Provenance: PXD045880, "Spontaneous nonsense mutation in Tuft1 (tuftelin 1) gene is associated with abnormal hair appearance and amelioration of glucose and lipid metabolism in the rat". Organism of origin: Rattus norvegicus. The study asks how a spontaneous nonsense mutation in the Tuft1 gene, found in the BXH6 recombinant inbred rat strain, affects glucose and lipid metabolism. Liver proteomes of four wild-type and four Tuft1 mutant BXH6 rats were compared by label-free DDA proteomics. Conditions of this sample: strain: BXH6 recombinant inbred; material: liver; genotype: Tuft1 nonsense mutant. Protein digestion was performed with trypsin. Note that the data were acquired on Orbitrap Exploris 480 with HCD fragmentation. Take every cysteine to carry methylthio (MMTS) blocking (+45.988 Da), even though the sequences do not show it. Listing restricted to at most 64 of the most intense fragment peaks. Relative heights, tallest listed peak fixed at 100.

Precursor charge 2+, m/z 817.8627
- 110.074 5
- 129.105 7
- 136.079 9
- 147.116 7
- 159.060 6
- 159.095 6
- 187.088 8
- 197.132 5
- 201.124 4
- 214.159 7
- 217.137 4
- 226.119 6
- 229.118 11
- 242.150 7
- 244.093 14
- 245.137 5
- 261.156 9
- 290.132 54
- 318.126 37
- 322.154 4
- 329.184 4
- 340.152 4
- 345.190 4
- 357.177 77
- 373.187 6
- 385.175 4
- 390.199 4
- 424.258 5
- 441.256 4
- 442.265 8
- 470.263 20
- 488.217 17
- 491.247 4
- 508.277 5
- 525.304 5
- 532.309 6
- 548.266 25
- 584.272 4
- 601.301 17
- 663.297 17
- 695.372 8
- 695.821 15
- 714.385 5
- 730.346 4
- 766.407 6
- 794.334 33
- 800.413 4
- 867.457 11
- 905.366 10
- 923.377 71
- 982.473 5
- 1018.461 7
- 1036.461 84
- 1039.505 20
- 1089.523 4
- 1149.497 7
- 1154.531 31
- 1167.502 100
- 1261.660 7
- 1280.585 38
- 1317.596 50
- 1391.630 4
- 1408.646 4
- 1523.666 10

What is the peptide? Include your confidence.
MWYDGDTAYNSALK (confidence 0.99)

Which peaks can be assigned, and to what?
532.309: y5
695.372: y6
766.407: y7
867.457: y8
1039.505: y10
1154.531: y11
1317.596: y12
318.126: b2
290.132: a2